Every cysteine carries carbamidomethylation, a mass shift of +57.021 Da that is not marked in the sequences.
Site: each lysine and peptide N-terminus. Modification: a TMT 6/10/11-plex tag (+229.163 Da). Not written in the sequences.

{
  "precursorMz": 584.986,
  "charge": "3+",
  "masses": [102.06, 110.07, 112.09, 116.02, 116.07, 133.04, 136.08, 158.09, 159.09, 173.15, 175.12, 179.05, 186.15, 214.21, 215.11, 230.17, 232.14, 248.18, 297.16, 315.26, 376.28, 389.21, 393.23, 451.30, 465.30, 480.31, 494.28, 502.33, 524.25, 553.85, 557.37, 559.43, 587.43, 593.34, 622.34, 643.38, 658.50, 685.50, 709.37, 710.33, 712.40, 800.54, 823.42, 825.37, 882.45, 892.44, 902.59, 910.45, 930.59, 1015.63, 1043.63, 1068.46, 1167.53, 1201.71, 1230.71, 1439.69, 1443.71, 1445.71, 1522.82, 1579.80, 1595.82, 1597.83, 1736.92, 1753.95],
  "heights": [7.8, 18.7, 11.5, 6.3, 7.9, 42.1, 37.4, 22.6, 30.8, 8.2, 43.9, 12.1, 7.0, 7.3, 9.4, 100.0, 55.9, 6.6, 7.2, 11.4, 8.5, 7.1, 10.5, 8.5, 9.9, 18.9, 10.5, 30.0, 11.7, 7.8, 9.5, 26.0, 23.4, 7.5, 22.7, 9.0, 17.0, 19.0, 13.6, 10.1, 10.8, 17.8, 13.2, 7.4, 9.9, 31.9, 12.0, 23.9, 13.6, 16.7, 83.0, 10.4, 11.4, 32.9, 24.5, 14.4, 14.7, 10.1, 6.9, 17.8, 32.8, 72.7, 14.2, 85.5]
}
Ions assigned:
ion	m/z
y1+ +R	175.12
y2+ +G	232.14
y4+ +YE	524.25
y5+ +W	710.33
b1+ +K	587.43
b3+ +VN	800.54
b4++ +E	465.30
b5+ +N	1043.63
y1-NH3+	158.09
y2-NH3+	215.11
a1+	559.43
a2+	658.50
a5+	1015.63
imm E	102.06
imm R-NH3	112.09
imm Y	136.08
imm W	159.09
tag ion	230.17
Possible sequences:
* KVNENWYEGR	very strong
PTMs: only the fixed ones
Molecular formula: C73[13C]8H123N19[15N]2O22
Calculated mass: 1751.9361 Da
Explained intensity: 40%
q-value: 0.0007
Measured neutral mass: 1751.936 Da

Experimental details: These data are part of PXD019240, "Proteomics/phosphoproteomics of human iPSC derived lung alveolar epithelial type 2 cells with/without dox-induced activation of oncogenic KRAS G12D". The sample comes from Homo sapiens. The sample: strain: iPSC line with NKX2-1 GFP and SFTPC tdTomato reporters; material: iPSC-derived alveolar epithelial type 2 cells; genotype: doxycycline-inducible KRAS G12D in AAVS1; extract: whole proteome; tmt mix: doxycycline vs vehicle. Proteolysis was carried out with trypsin. MS used: Q Exactive HF-X. Peaks come from MaxQuant's processed lists, in which most multiply charged fragments are given as 1+.